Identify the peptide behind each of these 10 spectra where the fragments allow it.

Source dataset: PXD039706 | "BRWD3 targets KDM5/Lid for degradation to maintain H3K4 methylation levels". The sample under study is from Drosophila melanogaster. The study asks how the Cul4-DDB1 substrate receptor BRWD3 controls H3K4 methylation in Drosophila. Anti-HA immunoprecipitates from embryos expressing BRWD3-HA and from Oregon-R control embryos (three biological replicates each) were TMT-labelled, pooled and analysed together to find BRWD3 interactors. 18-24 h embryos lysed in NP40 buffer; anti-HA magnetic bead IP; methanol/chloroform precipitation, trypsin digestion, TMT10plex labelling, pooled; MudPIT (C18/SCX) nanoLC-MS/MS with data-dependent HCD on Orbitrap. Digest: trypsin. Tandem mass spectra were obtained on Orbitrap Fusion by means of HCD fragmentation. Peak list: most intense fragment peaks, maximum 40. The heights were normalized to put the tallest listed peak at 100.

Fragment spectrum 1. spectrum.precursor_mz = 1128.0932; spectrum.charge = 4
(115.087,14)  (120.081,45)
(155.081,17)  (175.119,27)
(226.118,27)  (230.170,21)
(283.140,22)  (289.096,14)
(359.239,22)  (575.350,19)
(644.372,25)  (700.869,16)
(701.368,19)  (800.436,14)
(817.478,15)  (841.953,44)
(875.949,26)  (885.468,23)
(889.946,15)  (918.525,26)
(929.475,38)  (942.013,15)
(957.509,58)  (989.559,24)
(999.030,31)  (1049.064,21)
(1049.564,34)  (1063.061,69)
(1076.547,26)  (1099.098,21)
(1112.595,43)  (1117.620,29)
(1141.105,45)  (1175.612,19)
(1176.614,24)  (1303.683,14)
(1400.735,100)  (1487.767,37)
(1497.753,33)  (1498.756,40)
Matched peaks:
| m/z | ion |
|---|---|
| 175.119 | y1 +R |
| 575.350 | y5 |
| 817.478 | y7 +IE |
| 918.525 | y8 +T |
| 989.559 | y9 +A |
| 1117.620 | y11 +GA |
| 1303.683 | y13 +GE |
| 1400.735 | y14 +P |
| 700.869 | y14^2 |
| 1487.767 | y15 +S |
| 957.509 | b7 |
| 841.953 | b13^2 |
| 885.468 | b14^2 +S |
| 942.013 | b15^2 +I |
| 999.030 | b16^2 +N |
| 1063.061 | b17^2 +Q |
| 1112.595 | b18^2 +V |
| 1141.105 | b19^2 +G |
| 155.081 | int. GP |
| 226.118 | int. PQ |
| 283.140 | int. GPQ |
| 289.096 | int. C(+57.02)Q |
| 230.170 | whole tag |
| 701.368 | y14^2 M+1 |
Matches:
1. (+229.16)-LEGELADMRPILDSINQVGPQLC(+57.02)QLSPGEGAATIESIVTR isolated at M+2 (fairly confident, 90%)
Bonds covered: 17 of 39 | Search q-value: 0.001 | Organism: Drosophila melanogaster

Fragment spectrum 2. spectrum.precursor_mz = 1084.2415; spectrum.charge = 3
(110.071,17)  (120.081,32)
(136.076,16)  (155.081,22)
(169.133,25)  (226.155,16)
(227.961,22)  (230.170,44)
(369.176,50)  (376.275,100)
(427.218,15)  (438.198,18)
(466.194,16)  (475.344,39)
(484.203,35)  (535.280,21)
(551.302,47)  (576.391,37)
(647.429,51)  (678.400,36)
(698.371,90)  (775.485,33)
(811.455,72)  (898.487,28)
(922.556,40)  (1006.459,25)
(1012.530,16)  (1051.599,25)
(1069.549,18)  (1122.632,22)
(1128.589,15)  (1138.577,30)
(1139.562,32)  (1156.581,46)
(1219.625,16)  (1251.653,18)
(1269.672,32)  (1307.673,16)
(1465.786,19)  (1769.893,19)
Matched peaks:
| m/z | ion |
|---|---|
| 1006.459 | y8 |
| 678.400 | b4 |
| 1219.625 | b9 |
| 120.081 | immonium F |
| 136.076 | immonium Y |
| 230.170 | whole tag |
Matches:
1. (+229.16)-TVTFPSLEDSPSLELSVIVPAYNEEQR isolated at M+1 (tentative, 60%)

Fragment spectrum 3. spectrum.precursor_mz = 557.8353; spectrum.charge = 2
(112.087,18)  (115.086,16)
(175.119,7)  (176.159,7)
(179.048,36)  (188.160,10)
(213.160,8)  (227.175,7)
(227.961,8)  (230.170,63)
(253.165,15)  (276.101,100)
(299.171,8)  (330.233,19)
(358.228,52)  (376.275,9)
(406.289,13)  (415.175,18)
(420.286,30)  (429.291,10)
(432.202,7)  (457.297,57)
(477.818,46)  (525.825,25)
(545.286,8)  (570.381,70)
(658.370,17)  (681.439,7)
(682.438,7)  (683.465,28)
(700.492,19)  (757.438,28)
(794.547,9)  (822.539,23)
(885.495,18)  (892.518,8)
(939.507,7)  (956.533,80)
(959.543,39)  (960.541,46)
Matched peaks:
| m/z | ion |
|---|---|
| 179.048 | y1 +C(+57.02) |
| 276.101 | y2 +P |
| 432.202 | y3 +R |
| 545.286 | y4 +L |
| 658.370 | y5 +L |
| 757.438 | y6 +V |
| 358.228 | b1 +(+229.16)-Q |
| 457.297 | b2 +V |
| 570.381 | b3 +L |
| 683.465 | b4 +L |
| 420.286 | b5^2 +R |
| 415.175 | y3-NH3 |
| 822.539 | b5-NH3 |
| 330.233 | a1 |
| 213.160 | int. VL |
| 227.175 | int. LL |
| 112.087 | immonium R-NH3 |
| 230.170 | whole tag |
Matches:
1. (+229.16)-QVLLRPC(+57.02) (confident, 99%)
Error: +2.6 ppm | Bonds covered: 6 of 6 | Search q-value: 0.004

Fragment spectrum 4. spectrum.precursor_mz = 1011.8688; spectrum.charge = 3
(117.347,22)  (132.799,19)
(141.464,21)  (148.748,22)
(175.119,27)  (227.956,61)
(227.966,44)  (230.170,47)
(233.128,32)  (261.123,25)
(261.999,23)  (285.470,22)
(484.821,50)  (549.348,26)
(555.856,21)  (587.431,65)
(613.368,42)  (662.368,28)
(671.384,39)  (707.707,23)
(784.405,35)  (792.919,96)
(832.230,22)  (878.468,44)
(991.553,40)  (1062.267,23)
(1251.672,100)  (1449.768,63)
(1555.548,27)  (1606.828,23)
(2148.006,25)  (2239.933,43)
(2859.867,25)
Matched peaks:
| m/z | ion |
|---|---|
| 175.119 | y1 +R |
| 878.468 | y7 |
| 991.553 | y8 +L |
| 1251.672 | y10 +PY |
| 1449.768 | y12 +PT |
| 587.431 | b1 +(+229.16)-K(+229.16) |
| 484.821 | b5^2 |
| 613.368 | b7^2 +QE |
| 792.919 | b10^2 +DED |
| 662.368 | b8-NH3^2 |
| 784.405 | b10-NH3^2 |
| 233.128 | int. PY-CO |
| 261.123 | int. PY |
| 230.170 | whole tag |
Matches:
1. (+229.16)-K(+229.16)PVANQEDEDPTPYLFVSLEQR (fairly confident, 90%)
Error: -0.5 ppm | Bonds covered: 8 of 21 | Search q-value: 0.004

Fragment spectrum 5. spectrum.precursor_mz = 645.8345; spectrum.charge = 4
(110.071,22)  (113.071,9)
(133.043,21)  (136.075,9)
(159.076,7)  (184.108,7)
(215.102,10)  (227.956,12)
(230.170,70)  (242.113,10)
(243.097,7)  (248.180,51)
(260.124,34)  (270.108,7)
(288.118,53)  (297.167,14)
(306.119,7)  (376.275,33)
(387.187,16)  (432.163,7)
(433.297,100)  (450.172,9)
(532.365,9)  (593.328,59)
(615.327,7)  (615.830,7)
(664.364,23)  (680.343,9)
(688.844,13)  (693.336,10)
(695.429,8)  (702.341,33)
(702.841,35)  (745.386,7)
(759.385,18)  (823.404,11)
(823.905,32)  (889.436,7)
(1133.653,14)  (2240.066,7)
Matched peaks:
| m/z | ion |
|---|---|
| 376.275 | y1 +K(+229.16) |
| 433.297 | y2 +G |
| 593.328 | y3 +C(+57.02) |
| 297.167 | y3^2 |
| 664.364 | y4 +A |
| 702.341 | b10^2 |
| 823.404 | b12^2 +IE |
| 693.336 | b10-H2O^2 |
| 110.071 | immonium H |
| 133.043 | immonium C(cam) |
| 136.075 | immonium Y |
| 230.170 | whole tag |
| 702.841 | b10^2 M+1 |
Matches:
1. (+229.16)-TEVQH(+57.02)YSGTNIELGTAC(+57.02)GK(+229.16) (doubtful, 35%)

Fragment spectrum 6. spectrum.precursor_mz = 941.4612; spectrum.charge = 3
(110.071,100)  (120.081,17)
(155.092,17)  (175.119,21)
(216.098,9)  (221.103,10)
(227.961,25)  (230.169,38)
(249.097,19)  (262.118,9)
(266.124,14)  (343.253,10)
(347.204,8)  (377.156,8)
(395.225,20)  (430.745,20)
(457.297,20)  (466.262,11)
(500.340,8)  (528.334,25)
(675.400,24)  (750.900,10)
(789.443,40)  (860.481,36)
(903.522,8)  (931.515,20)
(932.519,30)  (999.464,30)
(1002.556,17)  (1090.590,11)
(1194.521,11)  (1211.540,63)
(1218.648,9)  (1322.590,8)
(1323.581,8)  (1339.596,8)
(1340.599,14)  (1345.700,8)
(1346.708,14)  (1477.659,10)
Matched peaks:
| m/z | ion |
|---|---|
| 175.119 | y1 +R |
| 347.204 | y3 +TA |
| 999.464 | y8 |
| 1211.540 | y10 +PD |
| 1339.596 | y11 +Q |
| 343.253 | b1 +(+229.16)-I |
| 457.297 | b2 +N |
| 528.334 | b3 +A |
| 675.400 | b4 +F |
| 789.443 | b5 +N |
| 860.481 | b6 +A |
| 931.515 | b7 +A |
| 1002.556 | b8 +A |
| 1345.700 | b11 +SQQ |
| 1194.521 | y10-NH3 |
| 500.340 | a3 |
| 903.522 | a7 |
| 216.098 | int. SQ |
| 262.118 | int. FN |
| 266.124 | int. QH |
| 110.071 | immonium H |
| 120.081 | immonium F |
| 230.169 | whole tag |
| 932.519 | b7 M+1 |
| 1340.599 | y11 M+1 |
| 1346.708 | b11 M+1 |
Matches:
1. (+229.16)-INAFNAAASQQHQPDYFNNNTAR isolated at M+1 (confident, 98%)
Bonds covered: 14 of 22 | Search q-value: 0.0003 | Organism: Drosophila melanogaster

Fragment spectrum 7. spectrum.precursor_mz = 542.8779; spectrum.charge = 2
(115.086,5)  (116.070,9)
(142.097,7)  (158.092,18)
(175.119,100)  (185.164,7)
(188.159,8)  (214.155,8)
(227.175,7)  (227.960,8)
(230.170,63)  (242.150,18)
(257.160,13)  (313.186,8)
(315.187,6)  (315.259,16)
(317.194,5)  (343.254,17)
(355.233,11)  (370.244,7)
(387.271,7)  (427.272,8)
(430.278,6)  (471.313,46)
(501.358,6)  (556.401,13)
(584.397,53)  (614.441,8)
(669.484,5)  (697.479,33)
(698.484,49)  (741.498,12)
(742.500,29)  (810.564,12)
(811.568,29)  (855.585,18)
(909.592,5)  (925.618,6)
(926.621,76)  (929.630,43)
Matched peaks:
| m/z | ion |
|---|---|
| 175.119 | y1 +R |
| 387.271 | y3 +LV |
| 741.498 | y6 +QII |
| 343.254 | b1 +(+229.16)-I |
| 471.313 | b2 +Q |
| 584.397 | b3 +I |
| 697.479 | b4 +I |
| 810.564 | b5 +L |
| 158.092 | y1-NH3 |
| 257.160 | y2-NH3 |
| 370.244 | y3-NH3 |
| 315.259 | a1 |
| 556.401 | a3 |
| 669.484 | a4 |
| 214.155 | int. QI-CO |
| 227.175 | int. II |
| 242.150 | int. QI |
| 355.233 | int. QII |
| 230.170 | whole tag |
| 698.484 | b4 M+1 |
| 742.500 | y6 M+1 |
| 811.568 | b5 M+1 |
Matches:
1. (+229.16)-IQIILVR isolated at M+1 (confident, 99%)
Bonds covered: 6 of 6 | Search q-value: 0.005

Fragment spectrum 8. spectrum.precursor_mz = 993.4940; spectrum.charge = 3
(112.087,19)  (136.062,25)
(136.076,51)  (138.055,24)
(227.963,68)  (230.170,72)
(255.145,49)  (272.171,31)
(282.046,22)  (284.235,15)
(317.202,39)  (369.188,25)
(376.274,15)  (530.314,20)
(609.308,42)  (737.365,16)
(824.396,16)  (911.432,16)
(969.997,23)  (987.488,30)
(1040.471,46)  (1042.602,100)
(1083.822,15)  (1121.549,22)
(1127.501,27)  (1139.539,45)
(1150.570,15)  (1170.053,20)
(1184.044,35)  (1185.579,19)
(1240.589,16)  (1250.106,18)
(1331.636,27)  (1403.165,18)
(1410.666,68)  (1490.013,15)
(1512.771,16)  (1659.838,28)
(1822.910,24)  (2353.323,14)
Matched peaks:
| m/z | ion |
|---|---|
| 272.171 | y2 +PR |
| 1042.602 | y9 |
| 969.997 | y16^2 |
| 1121.549 | y19^2 +SSE |
| 1185.579 | y20^2 +Q |
| 1250.106 | y21^2 +E |
| 1331.636 | y22^2 +Y |
| 317.202 | b1 +(+229.16)-S |
| 609.308 | b3 +YE |
| 737.365 | b4 +Q |
| 824.396 | b5 +S |
| 911.432 | b6 +S |
| 1040.471 | b7 +E |
| 1139.539 | b8 +V |
| 1127.501 | b17^2 |
| 1184.044 | b18^2 +I |
| 1240.589 | b19^2 +L |
| 255.145 | y2-NH3 |
| 369.188 | y3-NH3 |
| 1512.771 | y13-NH3 |
| 1659.838 | y14-NH3 |
| 1822.910 | y15-NH3 |
| 987.488 | precursor-H2O^3 |
| 112.087 | immonium R-NH3 |
| 136.076 | immonium Y |
| 230.170 | whole tag |
Matches:
1. (+229.16)-SYEQSSEVYFGC(+57.02)NRPGYILINPR (confident, 99%)
Error: +0.2 ppm | Bonds covered: 13 of 22 | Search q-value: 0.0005 | Organism: Drosophila melanogaster

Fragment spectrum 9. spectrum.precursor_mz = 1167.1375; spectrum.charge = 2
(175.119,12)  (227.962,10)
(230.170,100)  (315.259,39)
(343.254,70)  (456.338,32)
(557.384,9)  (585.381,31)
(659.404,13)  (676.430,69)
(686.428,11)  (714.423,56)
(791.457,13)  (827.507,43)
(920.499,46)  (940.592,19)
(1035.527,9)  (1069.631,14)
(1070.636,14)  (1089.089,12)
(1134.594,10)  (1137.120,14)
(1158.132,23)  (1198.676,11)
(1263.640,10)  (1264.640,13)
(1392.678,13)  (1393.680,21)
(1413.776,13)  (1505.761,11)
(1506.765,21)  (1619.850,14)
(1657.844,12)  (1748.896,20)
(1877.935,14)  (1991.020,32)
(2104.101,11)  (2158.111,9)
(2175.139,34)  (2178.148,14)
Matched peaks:
| m/z | ion |
|---|---|
| 175.119 | y1 +R |
| 676.430 | y4 +K(+229.16)SG |
| 791.457 | y5 +D |
| 920.499 | y6 +E |
| 1035.527 | y7 +D |
| 1134.594 | y8 +V |
| 1263.640 | y9 +E |
| 1392.678 | y10 +E |
| 1505.761 | y11 +I |
| 343.254 | b1 +(+229.16)-I |
| 456.338 | b2 +L |
| 585.381 | b3 +E |
| 714.423 | b4 +E |
| 827.507 | b5 +L |
| 940.592 | b6 +I |
| 1069.631 | b7 +E |
| 1198.676 | b8 +E |
| 659.404 | y4-NH3 |
| 315.259 | a1 |
| 557.384 | a3 |
| 686.428 | a4 |
| 1158.132 | precursor-NH3^2 |
| 230.170 | whole tag |
| 1070.636 | b7 M+1 |
| 1264.640 | y9 M+1 |
| 1393.680 | y10 M+1 |
| 1506.765 | y11 M+1 |
Matches:
1. (+229.16)-ILEELIEEVDEDK(+229.16)SGR isolated at M+1 (confident, 99%)
Bonds covered: 13 of 15 | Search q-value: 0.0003 | Organism: Drosophila melanogaster

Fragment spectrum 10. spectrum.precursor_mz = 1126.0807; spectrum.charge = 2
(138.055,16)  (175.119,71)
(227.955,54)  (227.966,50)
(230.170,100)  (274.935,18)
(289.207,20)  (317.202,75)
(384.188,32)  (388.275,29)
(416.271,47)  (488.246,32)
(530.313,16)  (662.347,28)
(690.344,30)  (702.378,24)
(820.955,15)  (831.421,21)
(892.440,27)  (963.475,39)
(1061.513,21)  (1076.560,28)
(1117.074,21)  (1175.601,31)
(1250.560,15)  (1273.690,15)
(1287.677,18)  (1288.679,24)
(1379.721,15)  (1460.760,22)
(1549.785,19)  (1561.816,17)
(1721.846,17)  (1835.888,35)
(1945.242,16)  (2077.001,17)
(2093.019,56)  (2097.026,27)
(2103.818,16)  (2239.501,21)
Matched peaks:
| m/z | ion |
|---|---|
| 175.119 | y1 +R |
| 488.246 | y4 +SPE |
| 702.378 | y6 +IT |
| 831.421 | y7 +E |
| 1061.513 | y9 +TE |
| 1287.677 | y11 +LL |
| 317.202 | b1 +(+229.16)-S |
| 416.271 | b2 +V |
| 530.313 | b3 +N |
| 690.344 | b4 +C(+57.02) |
| 892.440 | b6 +TT |
| 963.475 | b7 +A |
| 1076.560 | b8 +L |
| 384.188 | y3-NH3 |
| 289.207 | a1 |
| 388.275 | a2 |
| 662.347 | a4 |
| 1117.074 | precursor-NH3^2 |
| 230.170 | whole tag |
| 1288.679 | y11 M+1 |
Matches:
1. (+229.16)-SVNC(+57.02)TTALLTEEITSPER isolated at M+1 (confident, 99%)
Bonds covered: 12 of 17 | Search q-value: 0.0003